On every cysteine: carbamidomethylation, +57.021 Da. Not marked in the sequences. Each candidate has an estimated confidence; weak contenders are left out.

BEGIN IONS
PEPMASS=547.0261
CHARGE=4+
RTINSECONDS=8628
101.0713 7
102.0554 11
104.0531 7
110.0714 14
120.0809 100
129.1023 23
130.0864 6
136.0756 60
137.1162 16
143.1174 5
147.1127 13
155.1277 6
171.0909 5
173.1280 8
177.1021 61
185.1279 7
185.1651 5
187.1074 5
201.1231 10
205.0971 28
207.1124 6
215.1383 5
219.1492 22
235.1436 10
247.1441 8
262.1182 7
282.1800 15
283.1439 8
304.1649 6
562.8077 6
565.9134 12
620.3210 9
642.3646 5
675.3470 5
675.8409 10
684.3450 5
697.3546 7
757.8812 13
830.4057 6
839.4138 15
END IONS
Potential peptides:
#1 GFGFVYFQN[+0.9840]HDAADKAAVVK	0.80
#2 GFGFVYFQ[+0.9840]NHDAADKAAVVK	0.10
The fragments leave the site open.
Protein: Heterogeneous nuclear ribonucleoprotein A0 (HNRNPA0, Q13151) | Protein positions: 140-159 | Species: Homo sapiens | Observed mass: 2184.075 Da
Matched peaks, taking the likeliest candidate:
ion	m/z
y1	147.1127
y3^2+	173.1280
y11^2+	562.8077
y12^2+	620.3210
y13^2+	684.3450
y14^2+	757.8812
y15^2+	839.4138
b2	205.0971
b3	262.1182
y1-18	129.1023
y1-17	130.0864
y13-18^2+	675.3470
y13-17^2+	675.8409
y15-18^2+	830.4057
a2	177.1021
FV-28 internal	219.1492
FV internal	247.1441
GFV internal	304.1649
imm Q	101.0713
imm H	110.0714
imm F	120.0809
imm Y	136.0756

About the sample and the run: Organism: Homo sapiens. Recorded for this sample: material: prostate tissue (FFPE radical prostatectomy); extract: whole cell protein extract, SAX fractionated; method: Super-SILAC spike-in reference, Q Exactive. The peptides come from proteins digested with trypsin. Frag. method: HCD.